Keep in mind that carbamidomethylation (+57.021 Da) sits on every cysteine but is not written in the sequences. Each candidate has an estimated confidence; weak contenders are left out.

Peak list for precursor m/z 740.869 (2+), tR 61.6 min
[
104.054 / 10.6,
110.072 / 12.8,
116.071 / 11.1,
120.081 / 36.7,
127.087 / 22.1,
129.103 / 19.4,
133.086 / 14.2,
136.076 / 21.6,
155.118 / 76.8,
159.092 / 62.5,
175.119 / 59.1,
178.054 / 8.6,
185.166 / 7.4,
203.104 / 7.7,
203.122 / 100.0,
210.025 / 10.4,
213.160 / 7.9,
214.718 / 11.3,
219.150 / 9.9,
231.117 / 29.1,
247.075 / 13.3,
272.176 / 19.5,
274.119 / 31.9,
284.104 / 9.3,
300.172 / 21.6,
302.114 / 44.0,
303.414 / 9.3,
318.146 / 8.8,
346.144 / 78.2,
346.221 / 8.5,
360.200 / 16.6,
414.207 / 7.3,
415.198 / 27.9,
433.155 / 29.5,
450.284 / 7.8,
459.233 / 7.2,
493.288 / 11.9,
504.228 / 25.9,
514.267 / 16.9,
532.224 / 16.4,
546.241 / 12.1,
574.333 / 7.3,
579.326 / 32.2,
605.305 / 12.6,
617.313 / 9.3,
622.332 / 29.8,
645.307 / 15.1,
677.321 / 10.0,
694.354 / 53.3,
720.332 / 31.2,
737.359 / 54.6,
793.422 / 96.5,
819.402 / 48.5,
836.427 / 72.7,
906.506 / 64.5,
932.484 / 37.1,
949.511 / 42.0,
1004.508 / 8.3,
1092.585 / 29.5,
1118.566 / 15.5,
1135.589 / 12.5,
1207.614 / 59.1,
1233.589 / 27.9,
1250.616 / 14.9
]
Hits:
- VMDWLVDEFK(+43.01)R, highly likely
Mods: carbamylation on K10
Theoretical neutral mass: 1479.7180 Da
Bond coverage: 9 of 10
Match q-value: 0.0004
Observed mass: 1479.723 Da
Order not fixed by the main ion series: V1-M2
Explained peaks: 104.054 is immonium M; 120.081 is immonium F; 159.092 is immonium W; 175.119 is y1; 185.166 is internal LV-28; 203.122 is a2; 213.160 is internal LV; 231.117 is b2; 247.075 is internal MD; 272.176 is internal WL-28; 274.119 is internal DW-28; 300.172 is internal WL; 302.114 is internal DW; 318.146 is a3; 346.144 is b3; 346.221 is y2; 415.198 is internal DWL; 433.155 is internal MDW; 493.288 is y3; 504.228 is a4; 514.267 is internal DWLV; 532.224 is b4; 546.241 is internal MDWL; 605.305 is y4-17; 617.313 is a5; 622.332 is y4; 645.307 is b5; 720.332 is y5-17; 737.359 is y5; 819.402 is y6-17; 836.427 is y6; 932.484 is y7-17; 949.511 is y7; 1118.566 is y8-17; 1135.589 is y8; 1233.589 is y9-17; 1250.616 is y9

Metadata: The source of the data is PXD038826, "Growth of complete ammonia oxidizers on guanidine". The sample is from Candidatus Nitrospira inopinata. Protein cleavage by trypsin. The mass spectrometer used was Q Exactive HF, with HCD as the fragmentation method.